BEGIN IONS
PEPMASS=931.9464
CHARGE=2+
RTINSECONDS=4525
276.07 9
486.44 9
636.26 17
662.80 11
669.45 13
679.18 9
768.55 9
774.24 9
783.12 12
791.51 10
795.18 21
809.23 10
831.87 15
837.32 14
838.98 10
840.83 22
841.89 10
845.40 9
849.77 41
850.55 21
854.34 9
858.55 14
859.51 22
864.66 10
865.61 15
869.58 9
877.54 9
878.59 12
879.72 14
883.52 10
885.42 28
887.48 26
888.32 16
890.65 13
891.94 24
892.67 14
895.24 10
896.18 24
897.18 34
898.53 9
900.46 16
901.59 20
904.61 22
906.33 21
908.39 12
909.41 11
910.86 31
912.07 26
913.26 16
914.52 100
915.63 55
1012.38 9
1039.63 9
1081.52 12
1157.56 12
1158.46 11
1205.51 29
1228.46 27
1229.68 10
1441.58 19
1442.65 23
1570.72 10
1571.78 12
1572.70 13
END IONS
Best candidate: TGYGKYLM(ox)DIAVGSDEK - 90%
Modifications: oxidation on M8
Formula: C81H127N19O29S
Precursor mass error: +0.8 ppm
Explained intensity: 3%
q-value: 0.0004
From protein: Glucose-1-phosphate thymidylyltransferase (SAMN02745248_01785, A0A1M6PSI3)
Observed mass: 1861.878 Da
Stretches of unproven order: T1-D15, E16-K17
Annotated peaks:
* 276.07 = y2
* 1570.72 = b15-NH3
* 1571.78 = b15-NH3 isotope

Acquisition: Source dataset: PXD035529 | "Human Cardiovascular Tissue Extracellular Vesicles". Experimental condition: organism: Homo sapiens; material: aortic valve tissue extracellular vesicles. Proteolysis: trypsin. Spectra were recorded on Orbitrap Fusion Lumos using CID fragmentation. Expect fragment mass errors of up to 0.5 m/z.